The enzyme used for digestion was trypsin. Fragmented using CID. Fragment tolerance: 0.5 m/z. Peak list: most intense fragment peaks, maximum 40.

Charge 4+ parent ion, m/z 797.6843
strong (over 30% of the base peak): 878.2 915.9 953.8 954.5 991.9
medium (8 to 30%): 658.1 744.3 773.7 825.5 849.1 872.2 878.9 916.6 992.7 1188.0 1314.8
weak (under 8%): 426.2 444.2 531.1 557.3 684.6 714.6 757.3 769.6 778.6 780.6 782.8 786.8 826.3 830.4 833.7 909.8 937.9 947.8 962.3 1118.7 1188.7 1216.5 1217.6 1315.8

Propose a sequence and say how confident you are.
NTLDISAVPILKQETHLPVFVDVTHSTGR (high, 99%)

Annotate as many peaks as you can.
b24+++ or y24+++: 878.2
y27+++: 991.9
y26+++: 953.8
y25+++: 915.9
y23+++: 849.1
y22+++: 825.5
y21++: 1188.0
y12: 1314.8
b4: 444.2
y12 13C: 1315.8
y15++: 833.7
y10: 1118.7
b22++: 1216.5
y13++: 714.6
y7: 757.3
b4-H2O: 426.2
y18+++: 684.6
y17++: 962.3